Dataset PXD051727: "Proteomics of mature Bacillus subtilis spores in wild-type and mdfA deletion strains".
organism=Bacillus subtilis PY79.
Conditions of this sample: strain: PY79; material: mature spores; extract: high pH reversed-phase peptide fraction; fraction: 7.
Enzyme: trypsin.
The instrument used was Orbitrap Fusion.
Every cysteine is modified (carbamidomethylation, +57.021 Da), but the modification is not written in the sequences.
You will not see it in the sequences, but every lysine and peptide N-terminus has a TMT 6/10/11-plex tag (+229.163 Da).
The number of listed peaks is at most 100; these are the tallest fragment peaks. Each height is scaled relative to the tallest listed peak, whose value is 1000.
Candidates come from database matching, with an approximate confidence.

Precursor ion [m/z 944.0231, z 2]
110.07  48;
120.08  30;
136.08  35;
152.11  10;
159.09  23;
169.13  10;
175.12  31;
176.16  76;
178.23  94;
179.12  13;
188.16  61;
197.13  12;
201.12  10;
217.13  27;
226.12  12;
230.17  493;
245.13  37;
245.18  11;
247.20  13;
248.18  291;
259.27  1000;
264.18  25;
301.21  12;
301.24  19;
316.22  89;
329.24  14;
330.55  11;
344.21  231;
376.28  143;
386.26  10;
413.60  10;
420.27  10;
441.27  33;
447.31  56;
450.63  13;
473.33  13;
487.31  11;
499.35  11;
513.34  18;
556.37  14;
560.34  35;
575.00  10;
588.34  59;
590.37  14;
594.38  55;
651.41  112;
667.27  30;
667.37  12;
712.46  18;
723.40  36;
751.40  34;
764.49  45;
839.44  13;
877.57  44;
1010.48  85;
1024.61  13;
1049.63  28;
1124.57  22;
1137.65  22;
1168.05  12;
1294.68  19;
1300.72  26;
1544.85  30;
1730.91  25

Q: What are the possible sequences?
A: NPFYSGDLLGFAK (0.99)

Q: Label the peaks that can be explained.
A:
y1 376.28
y2 447.31
y3 594.38
y4 651.41
y5 764.49
y6 877.57
y8 1049.63
b1 344.21
b2 441.27
b3 588.34
b4 751.40
b7 1010.48
a1 316.22
a3 560.34
a4 723.40
internal PFYSGD 667.27
Imm-F 120.08
Imm-Y 136.08
tag ion 230.17

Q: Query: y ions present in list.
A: y1, y2, y3, y4, y5, y6 and y8.

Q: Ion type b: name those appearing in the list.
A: b1, b2, b3, b4 and b7.

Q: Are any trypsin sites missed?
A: None present.

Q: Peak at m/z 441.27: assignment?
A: Ion b2 is the peak at m/z 441.27: the first 2 residues (NP), charge 1+.